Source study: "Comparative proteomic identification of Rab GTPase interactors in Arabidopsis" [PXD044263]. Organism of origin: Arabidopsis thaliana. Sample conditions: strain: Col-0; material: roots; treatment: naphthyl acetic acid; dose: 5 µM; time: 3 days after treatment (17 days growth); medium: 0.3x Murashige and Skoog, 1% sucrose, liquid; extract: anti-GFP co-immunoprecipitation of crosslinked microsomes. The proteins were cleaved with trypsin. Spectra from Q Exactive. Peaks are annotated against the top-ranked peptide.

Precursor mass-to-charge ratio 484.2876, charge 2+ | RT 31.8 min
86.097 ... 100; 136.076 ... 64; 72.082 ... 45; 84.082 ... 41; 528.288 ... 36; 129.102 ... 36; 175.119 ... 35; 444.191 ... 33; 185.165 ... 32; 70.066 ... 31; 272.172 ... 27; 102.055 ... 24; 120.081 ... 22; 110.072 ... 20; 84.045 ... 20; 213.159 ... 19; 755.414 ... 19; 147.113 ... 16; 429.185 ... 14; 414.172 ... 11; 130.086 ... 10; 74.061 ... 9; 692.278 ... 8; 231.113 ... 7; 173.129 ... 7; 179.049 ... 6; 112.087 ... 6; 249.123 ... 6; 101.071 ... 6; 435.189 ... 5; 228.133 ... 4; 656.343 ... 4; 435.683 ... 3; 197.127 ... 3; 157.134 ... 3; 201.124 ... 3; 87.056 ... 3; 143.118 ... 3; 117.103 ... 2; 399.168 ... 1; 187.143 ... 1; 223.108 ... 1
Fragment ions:
* 175.119 = y1 +R
* 528.288 = y5
* 656.343 = y6 +Q
* 755.414 = y7 +V
* 213.159 = b2 +LV
* 185.165 = a2
* 228.133 = int VQ
* 70.066 = imm P
* 72.082 = imm V
* 84.045 = imm Q-NH3
* 86.097 = imm L/I
* 87.056 = imm N
* 101.071 = imm Q
* 112.087 = imm R-NH3
Possible sequences:
1. LVVQPNAAR, 0.95
PTMs: none; Molecular formula: C42H74N14O12; Precursor mass error: -0.4 ppm; Matched intensity: 48%; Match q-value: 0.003; Order taken from the database: L1-V2, P5-A8